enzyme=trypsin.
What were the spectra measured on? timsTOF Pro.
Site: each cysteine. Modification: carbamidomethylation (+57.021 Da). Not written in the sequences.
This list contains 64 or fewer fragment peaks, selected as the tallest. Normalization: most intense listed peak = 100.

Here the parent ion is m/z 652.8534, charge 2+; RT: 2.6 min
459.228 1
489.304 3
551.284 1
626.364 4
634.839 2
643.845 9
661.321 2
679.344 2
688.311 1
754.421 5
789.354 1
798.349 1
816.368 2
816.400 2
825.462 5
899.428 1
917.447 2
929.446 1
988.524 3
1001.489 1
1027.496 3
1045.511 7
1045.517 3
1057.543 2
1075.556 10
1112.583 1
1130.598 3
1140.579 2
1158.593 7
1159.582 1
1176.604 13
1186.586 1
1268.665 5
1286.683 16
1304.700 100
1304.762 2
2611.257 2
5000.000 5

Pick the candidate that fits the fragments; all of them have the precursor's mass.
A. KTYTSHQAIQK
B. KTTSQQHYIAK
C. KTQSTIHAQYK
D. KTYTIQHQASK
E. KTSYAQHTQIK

Best fit: E
The number of matched b and y ions is 5 for A, 3 for B, 3 for C, 3 for D and 14 for E.

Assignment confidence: 99%
Fragment annotation:
459.228,b8^2
489.304,y4
551.284,b5
626.364,y5
643.845,precursor-18^2
679.344,b6
754.421,y6
816.400,b7
825.462,y7
917.447,b8
988.524,y8
1027.496,b9-18
1045.511,b9
1057.543,y9-18
1075.556,y9
1130.598,a10
1140.579,b10-18
1158.593,b10
1159.582,y10-17
1176.604,y10
1304.700,precursor